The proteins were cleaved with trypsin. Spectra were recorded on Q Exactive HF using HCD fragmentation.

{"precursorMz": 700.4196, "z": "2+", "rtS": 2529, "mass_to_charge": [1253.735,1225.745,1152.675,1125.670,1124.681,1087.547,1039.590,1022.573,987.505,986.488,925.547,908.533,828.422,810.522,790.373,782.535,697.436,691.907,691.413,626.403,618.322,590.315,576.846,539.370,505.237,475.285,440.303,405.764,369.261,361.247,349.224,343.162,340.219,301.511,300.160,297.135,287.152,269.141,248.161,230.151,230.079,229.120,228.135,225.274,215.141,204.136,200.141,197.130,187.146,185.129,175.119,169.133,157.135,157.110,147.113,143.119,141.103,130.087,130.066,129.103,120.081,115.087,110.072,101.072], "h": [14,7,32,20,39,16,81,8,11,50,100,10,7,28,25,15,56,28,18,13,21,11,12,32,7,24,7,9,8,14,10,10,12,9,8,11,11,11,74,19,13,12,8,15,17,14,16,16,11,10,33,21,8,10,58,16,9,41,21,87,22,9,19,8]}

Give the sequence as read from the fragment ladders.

Precursor m/z 700.4196 at 2+ works out to 1398.825 Da neutral mass.

y ladder, starting at 19.018 for water plus a proton, read from the C-terminus:
y1 147.113: +128.095 = K
y2 248.161: +101.048 = T
y3 361.247: +113.086 = L/I
y4 475.285: +114.038 = N
y5 590.315: +115.030 = D
How far from the last y ion to MH+? 809.52 = a stretch that the mass alone does not identify

b series (read from the N-terminus; start 1.007, a proton):
b ion 369.261: +368.254 = a stretch that the mass alone does not identify
b ion 440.303: +71.042 = A
b ion 539.370: +99.067 = V
b ion 626.403: +87.033 = S
b ion 697.436: +71.033 = A
b ion 810.522: +113.086 = L/I
b ion 925.547: +115.025 = D
b ion 1039.590: +114.043 = N
b ion 1152.675: +113.085 = L/I
b ion 1253.735: +101.060 = T
From: last b ion; to: whole peptide (MH+ - H2O); difference: 128.09 = K

These steps get as far as <368.254>AVSALDNLTK, leaving the gaps open. L stands for leucine or isoleucine, which have the same mass.

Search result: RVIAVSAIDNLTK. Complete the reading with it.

368.254 Da is RVI, whose residues add up to 368.254.
Calculated mass 1398.819 Da; observed 1398.825 Da.

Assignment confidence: confident, 99%
Annotation: 147.113 [y1] | 248.161 [y2] | 361.247 [y3] | 475.285 [y4] | 590.315 [y5] | 369.261 [b3] | 440.303 [b4] | 539.370 [b5] | 626.403 [b6] | 697.436 [b7] | 349.224 [b7^2] | 810.522 [b8] | 405.764 [b8^2] | 925.547 [b9] | 1039.590 [b10] | 1152.675 [b11] | 576.846 [b11^2] | 1253.735 [b12] | 129.103 [y1-18] | 130.087 [y1-17] | 230.151 [y2-18] | 340.219 [b7-18^2] | 908.533 [b9-17] | 1022.573 [b10-17] | 1124.681 [a11] | 691.413 [parent-18^2] | 691.907 [parent-17^2] | 157.135 [IA-28 internal] | 185.129 [IA internal] | 187.146 [LT-28 internal] | 197.130 [LT-18 internal] | 200.141 [NL-28 internal] | 215.141 [LT internal] | 228.135 [NL internal] | 229.120 [ID internal] | 230.079 [DN internal] | 343.162 [IDN internal]